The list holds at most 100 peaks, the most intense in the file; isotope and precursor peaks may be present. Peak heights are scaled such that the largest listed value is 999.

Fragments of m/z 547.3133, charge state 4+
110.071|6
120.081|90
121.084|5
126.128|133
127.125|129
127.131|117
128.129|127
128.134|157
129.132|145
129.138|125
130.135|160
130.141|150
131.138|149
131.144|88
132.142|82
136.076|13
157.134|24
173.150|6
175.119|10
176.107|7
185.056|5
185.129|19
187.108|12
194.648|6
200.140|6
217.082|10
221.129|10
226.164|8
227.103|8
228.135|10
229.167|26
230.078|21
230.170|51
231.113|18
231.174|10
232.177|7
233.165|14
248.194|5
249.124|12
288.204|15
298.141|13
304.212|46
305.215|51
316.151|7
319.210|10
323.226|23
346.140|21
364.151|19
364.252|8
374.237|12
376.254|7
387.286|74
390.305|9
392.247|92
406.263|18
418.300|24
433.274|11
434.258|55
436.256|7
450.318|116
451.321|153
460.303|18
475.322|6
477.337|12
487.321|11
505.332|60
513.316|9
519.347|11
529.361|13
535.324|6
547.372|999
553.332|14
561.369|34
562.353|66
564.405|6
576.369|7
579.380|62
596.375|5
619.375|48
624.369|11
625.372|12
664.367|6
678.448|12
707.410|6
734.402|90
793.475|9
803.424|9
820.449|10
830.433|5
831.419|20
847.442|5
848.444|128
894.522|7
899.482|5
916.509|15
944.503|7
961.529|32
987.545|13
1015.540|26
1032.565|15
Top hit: (tmtpro)-SINDNIAIFTDVQK(tmtpro) (very high, 99%)
Formula: C85[13C]14H162N20[15N]4O30; Bonds covered: 12 of 13; Taxon: Mus musculus
Peaks accounted for: 451.321 y1, 226.164 y1++, 579.380 y2, 678.448 y3, 793.475 y4, 894.522 y5, 392.247 b1, 505.332 b2, 619.375 b3, 734.402 b4, 848.444 b5, 961.529 b6, 1032.565 b7, 561.369 y2-H2O, 562.353 y2-NH3, 487.321 b2-H2O, 830.433 b5-H2O, 831.419 b5-NH3, 944.503 b6-NH3, 1015.540 b7-NH3, 364.252 a1, 477.337 a2, 820.449 a5, 157.134 internal-IA-CO, 185.129 internal-IA, 200.140 internal-IN-CO, 217.082 internal-TD, 221.129 internal-FT-CO, 228.135 internal-IN, 230.078 internal-ND, 231.113 internal-FT-H2O, 249.124 internal-FT, 298.141 internal-TDV-H2O, 316.151 internal-TDV, 346.140 internal-FTD-H2O, 364.151 internal-FTD, 120.081 imm(F), 305.215 tag ion, 126.128 tag reporter, 127.125 tag reporter, 127.131 tag reporter, 128.129 tag reporter, 128.134 tag reporter, 129.132 tag reporter, 129.138 tag reporter, 130.135 tag reporter, 130.141 tag reporter, 131.138 tag reporter, 131.144 tag reporter, 132.142 tag reporter, 121.084 imm(F) isotope

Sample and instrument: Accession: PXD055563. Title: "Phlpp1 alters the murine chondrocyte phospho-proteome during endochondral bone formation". Sample origin: Mus musculus. Sample conditions: material: chondrocytes; extract: total protein (unenriched); fraction: 08. Enzymatic digestion was performed using trypsin. Instrument of acquisition: Orbitrap Fusion Lumos.